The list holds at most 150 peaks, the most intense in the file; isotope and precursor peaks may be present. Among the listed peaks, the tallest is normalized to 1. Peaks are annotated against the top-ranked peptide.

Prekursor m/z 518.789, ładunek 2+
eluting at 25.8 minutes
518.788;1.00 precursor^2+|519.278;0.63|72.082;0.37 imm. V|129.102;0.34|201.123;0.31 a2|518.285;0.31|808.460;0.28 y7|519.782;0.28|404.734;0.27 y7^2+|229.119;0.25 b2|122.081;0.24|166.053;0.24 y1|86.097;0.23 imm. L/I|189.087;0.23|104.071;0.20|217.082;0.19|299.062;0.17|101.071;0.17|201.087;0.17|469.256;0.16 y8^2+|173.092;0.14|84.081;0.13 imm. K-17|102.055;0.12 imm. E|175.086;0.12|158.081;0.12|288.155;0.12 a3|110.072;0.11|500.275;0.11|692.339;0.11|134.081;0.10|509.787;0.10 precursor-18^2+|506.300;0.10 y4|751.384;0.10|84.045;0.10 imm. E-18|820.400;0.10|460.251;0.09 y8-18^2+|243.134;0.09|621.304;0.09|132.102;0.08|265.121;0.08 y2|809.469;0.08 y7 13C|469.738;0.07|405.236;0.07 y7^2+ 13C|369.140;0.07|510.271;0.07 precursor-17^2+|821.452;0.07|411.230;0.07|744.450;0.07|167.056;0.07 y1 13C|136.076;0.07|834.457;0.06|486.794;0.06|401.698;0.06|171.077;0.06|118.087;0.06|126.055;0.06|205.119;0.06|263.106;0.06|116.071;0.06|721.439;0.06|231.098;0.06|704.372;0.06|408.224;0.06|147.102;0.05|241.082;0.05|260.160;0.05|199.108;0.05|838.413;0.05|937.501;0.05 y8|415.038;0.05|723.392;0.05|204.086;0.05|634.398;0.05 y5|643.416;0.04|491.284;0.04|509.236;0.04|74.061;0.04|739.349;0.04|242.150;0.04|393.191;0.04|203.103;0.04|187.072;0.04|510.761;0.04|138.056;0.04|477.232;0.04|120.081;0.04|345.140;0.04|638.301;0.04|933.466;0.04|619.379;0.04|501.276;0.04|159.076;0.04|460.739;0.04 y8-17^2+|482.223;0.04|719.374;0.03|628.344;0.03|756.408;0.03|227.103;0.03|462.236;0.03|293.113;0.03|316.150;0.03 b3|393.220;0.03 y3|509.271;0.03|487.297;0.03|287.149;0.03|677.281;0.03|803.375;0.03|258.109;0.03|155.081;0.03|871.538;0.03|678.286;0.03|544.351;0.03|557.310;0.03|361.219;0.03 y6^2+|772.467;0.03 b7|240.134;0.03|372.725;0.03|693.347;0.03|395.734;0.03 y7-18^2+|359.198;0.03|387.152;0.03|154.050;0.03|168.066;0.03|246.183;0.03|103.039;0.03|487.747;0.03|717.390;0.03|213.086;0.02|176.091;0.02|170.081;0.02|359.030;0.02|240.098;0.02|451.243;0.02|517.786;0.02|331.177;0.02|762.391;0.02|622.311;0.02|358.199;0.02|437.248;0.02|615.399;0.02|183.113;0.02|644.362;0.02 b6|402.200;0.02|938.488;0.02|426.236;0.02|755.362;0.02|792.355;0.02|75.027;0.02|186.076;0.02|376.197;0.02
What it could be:
#1 VESSKLKVM(+15.99), 0.99
Modifications: oxidation on M9 | Explained intensity: 36% | From protein: Melanoma-associated antigen H1 (MAGEH1, Q9H213) | Protein positions: 169-177 | Organism: Homo sapiens | Stretches of unproven order: none

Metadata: The sample was obtained from Homo sapiens. Conditions of this sample: strain: HMy2.C1R transfected with HLA-B*40:02; material: B lymphoblastoid cells; extract: HLA class I-bound peptides (W6/32 immunoaffinity, acid elution). The peptides were measured without protease digestion. Instrument: Q Exactive; fragmentation: HCD.